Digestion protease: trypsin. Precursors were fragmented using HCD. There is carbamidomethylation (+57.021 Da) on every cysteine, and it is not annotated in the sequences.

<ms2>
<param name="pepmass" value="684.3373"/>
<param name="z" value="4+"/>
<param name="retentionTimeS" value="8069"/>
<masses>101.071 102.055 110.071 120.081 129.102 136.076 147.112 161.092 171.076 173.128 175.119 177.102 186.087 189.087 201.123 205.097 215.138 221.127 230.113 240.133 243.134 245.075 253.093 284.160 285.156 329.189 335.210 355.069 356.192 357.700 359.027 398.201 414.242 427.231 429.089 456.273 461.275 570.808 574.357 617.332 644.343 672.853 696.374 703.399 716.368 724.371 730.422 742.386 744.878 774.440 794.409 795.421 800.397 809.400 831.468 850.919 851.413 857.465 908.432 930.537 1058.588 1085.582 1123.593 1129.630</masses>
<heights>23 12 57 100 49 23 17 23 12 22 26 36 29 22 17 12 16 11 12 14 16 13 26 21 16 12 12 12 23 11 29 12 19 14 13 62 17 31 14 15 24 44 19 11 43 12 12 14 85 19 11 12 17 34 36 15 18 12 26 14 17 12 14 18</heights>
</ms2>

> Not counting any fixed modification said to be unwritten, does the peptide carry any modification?
Affirmative: oxidation on M9.

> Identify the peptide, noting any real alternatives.
HDKLTFIDM[Oxidation]EGSGFGGDLEALRGPR
Estimated probability: 99%

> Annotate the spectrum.
102.06 [E immonium], 110.07 [H immonium], 120.08 [F immonium], 175.12 [y1], 177.10 [internal-GF-CO], 205.10 [internal-GF], 215.14 [internal-LT], 243.13 [internal-LE], 253.09 [b2], 329.19 [y3], 335.21 [y6++], 456.27 [y8++], 570.81 [y11++], 644.34 [y12++], 672.85 [y13++], 716.37 [y14++], 724.37 [b6-H2O], 742.39 [b6], 744.88 [y15++], 800.40 [y16-H2O++], 809.40 [y16++]

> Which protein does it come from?
Collagen alpha-1(XVIII) chain (COL18A1, P39060), residues 878 to 902.

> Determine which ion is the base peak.
The m/z 120.081 peak is F immonium, meaning the immonium ion of phenylalanine.

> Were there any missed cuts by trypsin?
2, after K3 and R22.

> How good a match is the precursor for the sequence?
Against the calculated m/z of 684.3368, the error is +0.7 ppm.